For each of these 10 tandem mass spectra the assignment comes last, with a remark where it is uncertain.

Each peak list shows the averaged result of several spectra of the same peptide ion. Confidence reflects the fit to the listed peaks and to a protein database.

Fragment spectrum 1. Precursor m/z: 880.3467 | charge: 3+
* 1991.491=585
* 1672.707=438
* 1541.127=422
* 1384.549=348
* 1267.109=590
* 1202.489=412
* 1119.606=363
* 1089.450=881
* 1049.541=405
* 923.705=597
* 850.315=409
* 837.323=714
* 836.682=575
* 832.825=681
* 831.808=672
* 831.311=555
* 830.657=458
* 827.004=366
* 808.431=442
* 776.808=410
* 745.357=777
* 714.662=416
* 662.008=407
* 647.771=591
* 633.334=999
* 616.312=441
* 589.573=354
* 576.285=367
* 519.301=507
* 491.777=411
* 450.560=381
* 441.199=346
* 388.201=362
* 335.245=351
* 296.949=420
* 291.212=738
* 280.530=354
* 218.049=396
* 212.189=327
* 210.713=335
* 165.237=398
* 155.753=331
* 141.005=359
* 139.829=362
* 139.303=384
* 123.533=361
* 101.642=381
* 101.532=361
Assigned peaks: 291.21 (y(1) +K(itraq4)), 519.30 (y(3) +NN), 633.33 (y(4) +N), 832.83 (y(12) 2+), 388.20 (b(2) +(itraq4)-NE), 616.31 (b(4) +VE), 745.36 (b(5) +E), 1089.45 (b(8) +DDN), 1202.49 (y(9)-H2O)
Putative peptide: (itraq4)-NEVEEDDNSY(ph)DDNNENNNK(itraq4)
Confidence: about even, 55%
Other possibilities: (itraq4)-NEVEEDDNS(ph)YDDNNENNNK(itraq4) [less likely, 35%]
The peaks do not settle the modification site.

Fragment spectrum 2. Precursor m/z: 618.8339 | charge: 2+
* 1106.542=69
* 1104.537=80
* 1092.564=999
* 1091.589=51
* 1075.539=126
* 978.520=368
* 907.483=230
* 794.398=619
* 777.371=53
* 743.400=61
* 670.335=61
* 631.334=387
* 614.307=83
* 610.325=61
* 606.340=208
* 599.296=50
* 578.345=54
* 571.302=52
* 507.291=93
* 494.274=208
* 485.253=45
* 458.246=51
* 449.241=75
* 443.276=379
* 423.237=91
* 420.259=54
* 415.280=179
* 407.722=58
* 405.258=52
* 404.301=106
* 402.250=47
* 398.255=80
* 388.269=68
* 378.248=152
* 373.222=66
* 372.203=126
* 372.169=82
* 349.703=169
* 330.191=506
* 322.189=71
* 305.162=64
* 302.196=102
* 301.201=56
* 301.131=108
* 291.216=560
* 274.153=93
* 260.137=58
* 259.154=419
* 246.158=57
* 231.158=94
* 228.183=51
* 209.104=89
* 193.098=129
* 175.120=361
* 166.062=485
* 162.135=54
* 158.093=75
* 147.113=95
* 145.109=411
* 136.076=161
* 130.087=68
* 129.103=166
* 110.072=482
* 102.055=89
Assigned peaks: 175.12 (y(1) +R), 322.19 (y(2) +F), 423.24 (y(3) +T), 494.27 (y(4) +A), 631.33 (y(5) +H), 794.40 (y(6) +Y), 907.48 (y(7) +I), 978.52 (y(8) +A), 259.15 (b(1) +(itraq4)-N), 330.19 (b(2) +A), 443.28 (b(3) +I), 606.34 (b(4) +Y), 743.40 (b(5) +H), 372.20 (b(5) 2+), 407.72 (b(6) 2+ +A), 458.25 (b(7) 2+ +T), 158.09 (y(1)-NH3), 305.16 (y(2)-NH3), 614.31 (y(5)-NH3), 777.37 (y(6)-NH3), 449.24 (b(7)-H2O 2+), 231.16 (a(1)), 302.20 (a(2)), 415.28 (a(3)), 578.35 (a(4)), 610.33 (p-NH3 2+), 209.10 (internal HA), 301.13 (internal YH), 372.17 (internal YHA), 485.25 (internal AIYH), 110.07 (Imm-H), 136.08 (Imm-Y), 145.11 (cleaved tag)
Putative peptide: (itraq4)-NAIYHATFR
Confidence: almost certain, 99%

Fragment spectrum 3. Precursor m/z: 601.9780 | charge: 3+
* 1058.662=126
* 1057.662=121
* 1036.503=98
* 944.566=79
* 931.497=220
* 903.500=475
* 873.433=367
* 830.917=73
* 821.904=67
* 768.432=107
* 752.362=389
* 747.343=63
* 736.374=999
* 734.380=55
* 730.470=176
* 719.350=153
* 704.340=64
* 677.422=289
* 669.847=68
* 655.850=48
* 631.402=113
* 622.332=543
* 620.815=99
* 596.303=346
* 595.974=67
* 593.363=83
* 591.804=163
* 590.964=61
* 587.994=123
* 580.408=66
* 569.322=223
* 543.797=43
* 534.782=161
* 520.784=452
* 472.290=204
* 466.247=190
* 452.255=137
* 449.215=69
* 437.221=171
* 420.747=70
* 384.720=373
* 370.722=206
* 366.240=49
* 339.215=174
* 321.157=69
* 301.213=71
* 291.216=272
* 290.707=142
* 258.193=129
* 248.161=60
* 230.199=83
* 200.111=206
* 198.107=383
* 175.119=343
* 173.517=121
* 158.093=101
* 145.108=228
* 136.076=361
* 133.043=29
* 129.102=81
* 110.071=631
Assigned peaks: 175.12 (y(1) +R), 466.25 (y(3) +QY), 622.33 (y(5) +GV), 736.37 (y(6) +N), 873.43 (y(7) +H), 437.22 (y(7) 2+), 1036.50 (y(8) +Y), 752.36 (y(12) 2+), 301.21 (b(1) +(itraq4)-R), 248.16 (b(3) 2+ +PP), 768.43 (b(5) +LC(cam)), 384.72 (b(5) 2+), 931.50 (b(6) +Y), 534.78 (b(7) 2+ +H), 591.80 (b(8) 2+ +N), 669.85 (b(10) 2+ +GV), 158.09 (y(1)-NH3), 321.16 (y(2)-NH3), 449.22 (y(3)-NH3), 719.35 (y(6)-NH3), 903.50 (a(6)), 595.97 (p-H2O 3+), 596.30 (p-NH3 3+), 110.07 (Imm-H), 133.04 (Imm-C(cam)), 136.08 (Imm-Y), 145.11 (cleaved tag)
Putative peptide: (itraq4)-RPPLC(cam)YHNGVQYR
Confidence: almost certain, 99%

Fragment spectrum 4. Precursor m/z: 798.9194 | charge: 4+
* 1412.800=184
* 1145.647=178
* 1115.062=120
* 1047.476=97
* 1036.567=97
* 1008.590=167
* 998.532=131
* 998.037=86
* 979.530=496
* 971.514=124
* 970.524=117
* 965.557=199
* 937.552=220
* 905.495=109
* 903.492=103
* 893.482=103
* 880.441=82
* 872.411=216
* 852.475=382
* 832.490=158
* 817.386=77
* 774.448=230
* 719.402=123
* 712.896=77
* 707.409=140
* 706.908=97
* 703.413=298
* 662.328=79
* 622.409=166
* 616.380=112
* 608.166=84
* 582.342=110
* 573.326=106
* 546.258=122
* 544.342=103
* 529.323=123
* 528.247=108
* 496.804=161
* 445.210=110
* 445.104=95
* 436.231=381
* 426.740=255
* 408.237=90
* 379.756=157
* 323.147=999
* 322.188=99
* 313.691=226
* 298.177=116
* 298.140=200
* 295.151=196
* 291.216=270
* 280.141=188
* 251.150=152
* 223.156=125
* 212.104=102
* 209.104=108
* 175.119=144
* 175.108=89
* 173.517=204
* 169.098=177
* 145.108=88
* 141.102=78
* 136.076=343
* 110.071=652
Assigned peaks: 175.12 (y(1) +R), 616.38 (y(5)), 703.41 (y(6) +S), 774.45 (y(7) +A), 903.49 (y(8) +E), 529.32 (b(3) +(itraq4)-RVE), 313.69 (b(4) 2+ +P), 852.48 (b(6) +PE), 426.74 (b(6) 2+), 965.56 (b(7) +L), 998.04 (b(16)-H2O 2+), 998.53 (b(16)-NH3 2+), 937.55 (a(7)), 662.33 (internal PADLQH), 110.07 (Imm-H), 136.08 (Imm-Y), 145.11 (cleaved tag)
Putative peptide: (itraq4)-RVEPPELPADLQHWISYNEASSQLLR
Confidence: highly likely, 90%

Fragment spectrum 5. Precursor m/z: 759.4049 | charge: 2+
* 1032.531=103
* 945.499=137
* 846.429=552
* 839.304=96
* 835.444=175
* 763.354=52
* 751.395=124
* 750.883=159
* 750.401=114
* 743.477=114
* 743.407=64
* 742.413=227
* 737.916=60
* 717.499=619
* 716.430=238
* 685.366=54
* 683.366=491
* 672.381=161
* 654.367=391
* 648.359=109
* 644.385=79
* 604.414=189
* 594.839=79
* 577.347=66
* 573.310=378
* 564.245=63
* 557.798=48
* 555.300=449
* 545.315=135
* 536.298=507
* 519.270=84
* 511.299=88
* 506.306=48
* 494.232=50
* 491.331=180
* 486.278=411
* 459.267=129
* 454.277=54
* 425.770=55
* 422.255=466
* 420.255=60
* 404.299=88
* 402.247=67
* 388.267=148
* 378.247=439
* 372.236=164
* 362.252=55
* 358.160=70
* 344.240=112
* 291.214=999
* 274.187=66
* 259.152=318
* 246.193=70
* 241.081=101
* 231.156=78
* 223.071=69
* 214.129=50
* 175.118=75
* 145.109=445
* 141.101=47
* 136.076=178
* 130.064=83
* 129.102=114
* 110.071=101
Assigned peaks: 291.21 (y(1) +K(itraq4)), 422.26 (y(2) +M), 536.30 (y(3) +N), 683.37 (y(4) +F), 846.43 (y(5) +Y), 945.50 (y(6) +V), 1032.53 (y(7) +S), 259.15 (b(1) +(itraq4)-N), 372.24 (b(2) +I), 486.28 (b(3) +N), 573.31 (b(4) +S), 672.38 (b(5) +V), 835.44 (b(6) +Y), 274.19 (y(1)-NH3), 519.27 (y(3)-NH3), 555.30 (b(4)-H2O), 654.37 (b(5)-H2O), 231.16 (a(1)), 344.24 (a(2)), 545.32 (a(4)), 644.39 (a(5)), 750.40 (p-H2O 2+), 136.08 (Imm-Y), 145.11 (cleaved tag)
Putative peptide: (itraq4)-NINSVYFNMK(itraq4)
Confidence: almost certain, 99%

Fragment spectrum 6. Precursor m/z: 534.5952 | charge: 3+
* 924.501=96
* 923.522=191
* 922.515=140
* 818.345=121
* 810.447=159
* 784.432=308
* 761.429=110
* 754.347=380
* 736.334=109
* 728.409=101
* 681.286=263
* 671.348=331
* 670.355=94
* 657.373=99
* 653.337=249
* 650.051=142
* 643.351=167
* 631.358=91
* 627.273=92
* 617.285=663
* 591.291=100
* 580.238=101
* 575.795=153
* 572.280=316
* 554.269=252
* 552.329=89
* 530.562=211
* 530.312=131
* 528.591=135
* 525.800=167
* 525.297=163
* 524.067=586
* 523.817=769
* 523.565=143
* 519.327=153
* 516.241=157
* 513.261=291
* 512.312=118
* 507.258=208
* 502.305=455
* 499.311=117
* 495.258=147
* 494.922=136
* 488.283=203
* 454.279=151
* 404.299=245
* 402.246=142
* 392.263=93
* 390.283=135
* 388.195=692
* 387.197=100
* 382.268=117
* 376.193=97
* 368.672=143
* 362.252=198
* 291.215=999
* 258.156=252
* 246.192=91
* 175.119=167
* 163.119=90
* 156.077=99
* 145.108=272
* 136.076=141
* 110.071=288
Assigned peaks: 175.12 (y(1) +R), 580.24 (y(4) +EEM(ox)), 681.29 (y(5) +T), 818.35 (y(6) +H), 388.20 (b(2) +(itraq4)-QD), 572.28 (b(4) +PS), 671.35 (b(5) +V), 784.43 (b(6) +L), 258.16 (y(2)-CH4SO), 387.20 (y(3)-CH4SO), 516.24 (y(4)-CH4SO), 617.29 (y(5)-CH4SO), 754.35 (y(6)-CH4SO), 554.27 (b(4)-H2O), 653.34 (b(5)-H2O), 643.35 (a(5)), 513.26 (p-CH4SO 3+), 528.59 (p-H2O 3+), 110.07 (Imm-H), 145.11 (cleaved tag)
Putative peptide: (itraq4)-QDPSVLHTEEM(ox)R
Confidence: almost certain, 99%

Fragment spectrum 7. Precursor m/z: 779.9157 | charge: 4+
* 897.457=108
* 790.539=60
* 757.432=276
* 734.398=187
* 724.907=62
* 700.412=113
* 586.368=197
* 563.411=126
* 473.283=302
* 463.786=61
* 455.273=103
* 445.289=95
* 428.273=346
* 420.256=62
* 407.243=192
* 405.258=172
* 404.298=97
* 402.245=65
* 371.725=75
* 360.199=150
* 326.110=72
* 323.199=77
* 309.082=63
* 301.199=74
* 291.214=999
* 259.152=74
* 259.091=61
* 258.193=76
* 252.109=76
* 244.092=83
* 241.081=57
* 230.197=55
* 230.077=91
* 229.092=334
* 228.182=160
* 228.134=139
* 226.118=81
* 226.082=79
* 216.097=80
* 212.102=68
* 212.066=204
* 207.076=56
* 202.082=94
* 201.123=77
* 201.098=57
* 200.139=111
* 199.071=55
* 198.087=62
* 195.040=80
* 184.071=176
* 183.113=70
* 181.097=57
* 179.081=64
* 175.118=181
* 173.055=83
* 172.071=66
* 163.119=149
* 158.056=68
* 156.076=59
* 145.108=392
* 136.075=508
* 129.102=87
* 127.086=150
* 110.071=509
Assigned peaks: 291.21 (y(1) +K(itraq4)), 563.41 (y(2) +K(itraq4)), 790.54 (y(4) +NL), 724.91 (y(10) 2+), 259.15 (b(1) +(itraq4)-N), 360.20 (b(2) +T), 473.28 (b(3) +I), 586.37 (b(4) +L), 700.41 (b(5) +N), 757.43 (b(6) +G), 455.27 (b(3)-H2O), 445.29 (a(3)), 145.11 (cleaved tag)
Putative peptide: (itraq4)-NTILNGINNINNNDNNNNTTNLK(itraq4)K(itraq4)
Confidence: highly likely, 90%

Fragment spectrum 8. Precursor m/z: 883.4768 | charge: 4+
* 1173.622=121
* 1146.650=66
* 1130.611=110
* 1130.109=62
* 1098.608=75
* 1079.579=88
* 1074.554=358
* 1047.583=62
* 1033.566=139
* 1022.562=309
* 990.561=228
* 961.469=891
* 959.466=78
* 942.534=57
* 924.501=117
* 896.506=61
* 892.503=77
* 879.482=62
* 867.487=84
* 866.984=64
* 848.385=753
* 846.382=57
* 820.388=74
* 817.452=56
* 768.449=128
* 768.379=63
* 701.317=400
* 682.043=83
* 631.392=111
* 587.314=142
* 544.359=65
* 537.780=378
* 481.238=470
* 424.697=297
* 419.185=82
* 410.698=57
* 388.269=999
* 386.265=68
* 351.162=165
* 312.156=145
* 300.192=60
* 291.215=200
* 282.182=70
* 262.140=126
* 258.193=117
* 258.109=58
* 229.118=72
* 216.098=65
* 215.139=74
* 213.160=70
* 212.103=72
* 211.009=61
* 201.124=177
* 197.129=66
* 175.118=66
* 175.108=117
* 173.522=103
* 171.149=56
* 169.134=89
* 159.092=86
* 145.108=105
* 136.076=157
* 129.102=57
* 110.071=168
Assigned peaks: 291.22 (y(1) +K(itraq4)), 388.27 (y(2) +P), 544.36 (y(4) +GV), 631.39 (y(5) +S), 768.45 (y(6) +H), 896.51 (y(7) +Q), 1033.57 (y(8) +H), 1146.65 (y(9) +L), 817.45 (y(13) 2+), 866.98 (y(14) 2+ +V), 924.50 (y(15) 2+ +D), 1022.56 (y(17) 2+ +PV), 682.04 (y(17) 3+), 1079.58 (y(18) 2+ +N), 1130.11 (y(19) 2+ +T), 419.19 (b(2) +(itraq4)-NC(cam)), 701.32 (b(5) +PNA), 848.39 (b(6) +F), 961.47 (b(7) +I), 1074.55 (b(8) +I), 1173.62 (b(9) +V), 879.48 (y(7)-NH3), 892.50 (y(15)-CH4SO 2+), 990.56 (y(17)-CH4SO 2+), 1047.58 (y(18)-CH4SO 2+), 820.39 (a(6)), 867.49 (p-CH4SO 4+), 169.13 (internal PV-CO), 197.13 (internal PV), 201.12 (internal VT), 212.10 (internal PN), 213.16 (internal IV), 216.10 (internal TN), 282.18 (internal VVT-H2O), 300.19 (internal VVT), 312.16 (internal PVD), 110.07 (Imm-H), 145.11 (cleaved tag), 1130.61 (y(19) 2+ M+1)
Putative peptide: (itraq4)-NC(cam)PNAFIIVVTNPVDVM(ox)VQLLHQHSGVPK(itraq4)
Confidence: almost certain, 99%

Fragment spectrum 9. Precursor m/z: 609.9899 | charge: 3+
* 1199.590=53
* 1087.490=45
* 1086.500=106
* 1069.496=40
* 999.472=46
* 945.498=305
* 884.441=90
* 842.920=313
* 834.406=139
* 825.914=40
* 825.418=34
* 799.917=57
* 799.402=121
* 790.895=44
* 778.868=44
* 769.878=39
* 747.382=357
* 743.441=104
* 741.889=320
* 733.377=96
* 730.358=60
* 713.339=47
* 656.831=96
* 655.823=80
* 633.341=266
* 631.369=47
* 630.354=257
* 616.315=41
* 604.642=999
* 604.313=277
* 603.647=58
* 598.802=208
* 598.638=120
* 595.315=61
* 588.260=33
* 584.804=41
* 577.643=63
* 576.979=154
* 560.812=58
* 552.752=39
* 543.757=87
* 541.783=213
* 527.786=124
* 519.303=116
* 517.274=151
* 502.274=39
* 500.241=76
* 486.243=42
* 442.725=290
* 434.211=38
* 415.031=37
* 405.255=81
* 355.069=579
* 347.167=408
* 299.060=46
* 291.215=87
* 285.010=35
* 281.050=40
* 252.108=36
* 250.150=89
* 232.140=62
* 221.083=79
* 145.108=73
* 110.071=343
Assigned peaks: 291.22 (y(1) +K(itraq4)), 405.26 (y(2) +N), 519.30 (y(3) +N), 633.34 (y(4) +N), 747.38 (y(5) +N), 884.44 (y(6) +H), 442.73 (y(6) 2+), 999.47 (y(7) +D), 500.24 (y(7) 2+), 1086.50 (y(8) +S), 543.76 (y(8) 2+), 1199.59 (y(9) +L), 656.83 (y(10) 2+ +L), 741.89 (y(12) 2+ +GI), 232.14 (b(1) +(itraq4)-S), 502.27 (y(3)-NH3), 616.32 (y(4)-NH3), 730.36 (y(5)-NH3), 434.21 (y(6)-NH3 2+), 733.38 (y(12)-NH3 2+), 604.31 (p-NH3 3+), 110.07 (Imm-H), 145.11 (cleaved tag), 1087.49 (y(8) M+1)
Putative peptide: (itraq4)-SNGILLSDHNNNNK(itraq4)
Confidence: almost certain, 99%

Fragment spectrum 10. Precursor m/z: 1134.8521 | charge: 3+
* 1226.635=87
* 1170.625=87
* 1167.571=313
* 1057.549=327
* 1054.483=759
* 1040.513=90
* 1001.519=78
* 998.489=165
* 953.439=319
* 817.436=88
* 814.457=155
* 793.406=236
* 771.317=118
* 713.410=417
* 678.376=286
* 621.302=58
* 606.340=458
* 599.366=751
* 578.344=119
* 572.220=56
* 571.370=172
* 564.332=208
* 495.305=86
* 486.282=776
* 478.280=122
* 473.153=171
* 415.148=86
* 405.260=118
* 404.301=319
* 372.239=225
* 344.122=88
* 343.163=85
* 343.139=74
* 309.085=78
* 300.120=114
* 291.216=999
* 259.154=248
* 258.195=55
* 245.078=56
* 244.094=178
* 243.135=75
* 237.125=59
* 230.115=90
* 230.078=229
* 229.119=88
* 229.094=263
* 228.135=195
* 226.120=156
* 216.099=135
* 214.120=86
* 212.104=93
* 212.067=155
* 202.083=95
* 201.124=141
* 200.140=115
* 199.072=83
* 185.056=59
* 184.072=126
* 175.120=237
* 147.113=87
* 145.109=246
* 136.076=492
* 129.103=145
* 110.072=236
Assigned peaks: 291.22 (y(1) +K(itraq4)), 404.30 (y(2) +L), 564.33 (y(3) +C(cam)), 678.38 (y(4) +N), 793.41 (y(5) +D), 953.44 (y(6) +C(cam)), 1054.48 (y(7) +T), 1167.57 (y(8) +I), 259.15 (b(1) +(itraq4)-N), 372.24 (b(2) +I), 486.28 (b(3) +N), 599.37 (b(4) +I), 713.41 (b(5) +N), 814.46 (b(6) +T), 1057.55 (b(8) +QD), 1170.63 (b(9) +I), 1040.51 (b(8)-NH3), 571.37 (a(4)), 200.14 (internal IN-CO), 201.12 (internal DI-CO), 202.08 (internal DN-CO), 212.10 (internal TQ-H2O), 216.10 (internal NT), 228.14 (internal IN), 229.09 (internal NN), 229.12 (internal DI), 230.08 (internal DN), 230.12 (internal TQ), 244.09 (internal QD), 343.14 (internal NNN), 343.16 (internal IDN), 344.12 (internal DNN), 136.08 (Imm-Y), 145.11 (cleaved tag)
Putative peptide: (itraq4)-NININTQDIDNNNNDDTYITC(cam)DNC(cam)LK(itraq4)
Confidence: almost certain, 99%

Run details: The sample derives from Plasmodium falciparum. The fragmentation method was HCD.